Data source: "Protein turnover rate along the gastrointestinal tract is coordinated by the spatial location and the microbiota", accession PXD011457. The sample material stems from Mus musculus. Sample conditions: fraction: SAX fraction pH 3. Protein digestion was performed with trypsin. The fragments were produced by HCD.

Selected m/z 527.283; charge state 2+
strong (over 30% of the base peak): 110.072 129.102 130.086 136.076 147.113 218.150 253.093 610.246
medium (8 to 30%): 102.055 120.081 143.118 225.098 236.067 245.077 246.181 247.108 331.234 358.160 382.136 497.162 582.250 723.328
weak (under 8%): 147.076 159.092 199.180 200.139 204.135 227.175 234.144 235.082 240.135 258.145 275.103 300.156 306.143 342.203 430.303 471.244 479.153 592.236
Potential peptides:
1) DHEN(deam)IIIAK - 99%
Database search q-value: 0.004; Protein: Protein disulfide-isomerase (P4hb, P09103); Residues: 418-426; Taxon: Mus musculus; Precursor neutral mass: 1052.551 Da; Stretches of unproven order: D1-H2
Fragment assignments:
  147.113 y(1)
  218.150 y(2)
  331.234 y(3)
  253.093 b(2)
  382.136 b(3)
  497.162 b(4)
  610.246 b(5)
  723.328 b(6)
  129.102 y(1)-H2O
  130.086 y(1)-NH3
  200.139 y(2)-H2O
  235.082 b(2)-H2O
  479.153 b(4)-H2O
  592.236 b(5)-H2O
  225.098 a(2)
  582.250 a(5)
  199.180 int II-CO
  227.175 int II
  245.077 int EN(deam)
  342.203 int N(deam)II
  358.160 int EN(deam)I
  471.244 int EN(deam)II
  102.055 imm. E
  110.072 imm. H